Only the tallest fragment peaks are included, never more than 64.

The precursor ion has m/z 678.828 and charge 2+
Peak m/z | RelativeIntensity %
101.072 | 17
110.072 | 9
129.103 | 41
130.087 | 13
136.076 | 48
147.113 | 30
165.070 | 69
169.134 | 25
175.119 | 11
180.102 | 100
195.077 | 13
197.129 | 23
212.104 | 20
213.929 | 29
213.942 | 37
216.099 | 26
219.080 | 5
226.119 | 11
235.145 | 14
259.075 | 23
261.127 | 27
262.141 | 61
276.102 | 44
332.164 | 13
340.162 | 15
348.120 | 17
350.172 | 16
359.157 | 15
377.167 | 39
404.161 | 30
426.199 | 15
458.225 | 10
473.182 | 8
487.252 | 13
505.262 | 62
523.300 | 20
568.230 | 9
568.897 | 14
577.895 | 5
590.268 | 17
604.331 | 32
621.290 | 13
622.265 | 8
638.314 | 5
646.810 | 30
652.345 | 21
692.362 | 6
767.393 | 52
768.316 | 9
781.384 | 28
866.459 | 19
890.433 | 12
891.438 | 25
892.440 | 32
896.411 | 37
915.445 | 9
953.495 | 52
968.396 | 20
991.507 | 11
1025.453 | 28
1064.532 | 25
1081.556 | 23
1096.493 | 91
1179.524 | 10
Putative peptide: M(ox)QQSVYVKDDK (confident, 99%)
Modified residues: oxidation on M1 | Monoisotopic mass: 1355.6391 Da | Share of listed intensity explained: 45% | Cleavages seen: 9 of 10 | Protein match: Kinectin (KTN1, Q86UP2) | Observed mass: 1355.641 Da | Residues whose order the peaks leave open: M1-Q2
Ion assignments: 101.072: immonium Q, 129.103: y1-18, 130.087: y1-17, 136.076: immonium Y, 147.113: y1, 212.104: b2-64, 259.075: b2-17, 262.141: y2, 276.102: b2, 332.164: internal-SVY-18, 340.162: b3-64, 350.172: internal-SVY, 359.157: y3-18, 377.167: y3, 404.161: b3, 458.225: internal-VKDD, 473.182: b4-18, 487.252: y4-18, 505.262: y4, 604.331: y5, 767.393: y6, 866.459: y7, 953.495: y8, 1064.532: y9-17, 1081.556: y9

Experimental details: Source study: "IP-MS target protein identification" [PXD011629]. Monoclonal antibodies were used to immunoprecipitate their target proteins from cell culture extracts, maize or zebrafish tissue lysates. The specific bands, identified by comparison with a negative antibody control on SDS-PAGE and Western blot, were excised and analysed by LC-MS/MS to identify the antigen. Sample conditions: material: SDS-PAGE gel band of immunoprecipitate; treatment: immunoprecipitation with monoclonal antibody; extract: antibody pull-down, in-gel digest. The peptides result from digestion with trypsin. Fragmentation was carried out by HCD.